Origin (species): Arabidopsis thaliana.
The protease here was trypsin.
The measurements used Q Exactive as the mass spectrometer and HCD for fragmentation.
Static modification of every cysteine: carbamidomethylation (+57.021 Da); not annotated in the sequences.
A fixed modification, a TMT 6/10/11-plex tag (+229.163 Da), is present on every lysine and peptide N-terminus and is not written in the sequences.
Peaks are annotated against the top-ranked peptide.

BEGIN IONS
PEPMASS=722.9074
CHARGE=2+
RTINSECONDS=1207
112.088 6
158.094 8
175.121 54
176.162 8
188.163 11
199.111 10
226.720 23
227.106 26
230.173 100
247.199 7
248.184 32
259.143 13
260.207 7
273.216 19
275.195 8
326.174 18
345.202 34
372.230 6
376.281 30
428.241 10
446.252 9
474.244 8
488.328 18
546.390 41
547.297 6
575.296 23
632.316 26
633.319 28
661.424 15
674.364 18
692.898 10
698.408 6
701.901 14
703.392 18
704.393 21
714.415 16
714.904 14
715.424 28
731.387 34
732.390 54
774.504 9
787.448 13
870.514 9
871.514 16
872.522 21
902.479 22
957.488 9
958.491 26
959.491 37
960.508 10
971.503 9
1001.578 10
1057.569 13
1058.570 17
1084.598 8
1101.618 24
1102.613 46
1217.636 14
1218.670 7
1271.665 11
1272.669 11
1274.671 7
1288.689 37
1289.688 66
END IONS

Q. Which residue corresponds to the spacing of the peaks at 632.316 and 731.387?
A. Difference 99.071, in line with valine (V) (residue mass 99.068).

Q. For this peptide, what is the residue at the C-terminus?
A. That is arginine (R).

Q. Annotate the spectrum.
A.
y1 175.12
y4 488.33
y8 870.51
b1 345.20
b2 446.25
b3 575.30
b4 632.32
b5 731.39
b7 957.49
y1-NH3 158.09
y2-NH3 259.14
y3-NH3 372.23
b2-H2O 428.24
a3 547.30
a5 703.39
internal-VPE 326.17
R-NH3 immonium 112.09
cleaved tag 230.17

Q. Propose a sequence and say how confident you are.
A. DTEGVPEVLTR
Assignment confidence: near certain
Other contenders: n/a